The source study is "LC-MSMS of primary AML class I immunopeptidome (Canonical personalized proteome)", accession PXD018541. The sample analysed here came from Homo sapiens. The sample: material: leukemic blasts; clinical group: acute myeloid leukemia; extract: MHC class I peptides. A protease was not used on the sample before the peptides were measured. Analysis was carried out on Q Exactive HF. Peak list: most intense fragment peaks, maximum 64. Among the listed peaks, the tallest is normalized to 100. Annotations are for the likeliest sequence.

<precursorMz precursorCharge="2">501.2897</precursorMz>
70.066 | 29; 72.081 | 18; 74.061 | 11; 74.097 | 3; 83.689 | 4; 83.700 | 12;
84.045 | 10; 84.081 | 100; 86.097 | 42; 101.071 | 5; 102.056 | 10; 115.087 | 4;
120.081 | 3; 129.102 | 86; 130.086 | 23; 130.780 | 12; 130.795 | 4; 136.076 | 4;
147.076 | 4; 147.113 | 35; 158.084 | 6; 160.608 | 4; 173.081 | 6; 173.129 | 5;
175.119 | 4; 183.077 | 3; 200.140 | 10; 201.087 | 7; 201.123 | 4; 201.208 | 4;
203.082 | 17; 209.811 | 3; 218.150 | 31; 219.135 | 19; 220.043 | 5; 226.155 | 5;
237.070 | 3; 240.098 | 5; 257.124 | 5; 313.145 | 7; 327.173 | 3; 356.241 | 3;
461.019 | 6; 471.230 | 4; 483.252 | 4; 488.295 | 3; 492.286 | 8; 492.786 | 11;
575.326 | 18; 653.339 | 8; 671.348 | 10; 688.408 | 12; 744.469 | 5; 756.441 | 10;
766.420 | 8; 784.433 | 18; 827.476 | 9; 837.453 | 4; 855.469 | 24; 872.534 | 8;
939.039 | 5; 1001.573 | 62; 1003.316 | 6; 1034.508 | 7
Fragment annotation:
147.113,y(1)+
218.150,y(2)+
744.469,y(7)+
872.534,y(8)+
471.230,b(4)+
671.348,b(6)+
784.433,b(7)+
855.469,b(8)+
129.102,y(1)-H2O+
130.086,y(1)-NH3+
200.140,y(2)-H2O+
201.123,y(2)-NH3+
240.098,b(2)-H2O+
653.339,b(6)-H2O+
327.173,b(6)-H2O++
766.420,b(7)-H2O+
837.453,b(8)-H2O+
102.056,a(1)+
756.441,a(7)+
827.476,a(8)+
492.286,p-H2O++
1001.573,p+
72.081,imm V
74.061,imm T
84.045,imm E-H2O
84.081,imm K-NH3
86.097,imm L/I
101.071,imm Q
Suggested sequence: EQGRVTIAK (prob. 99%)
Modifications: none; Molecular formula: C42H76N14O14; Precursor mass error: -1.7 ppm; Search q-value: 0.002; Taxon: Homo sapiens; Precursor neutral mass: 1000.565 Da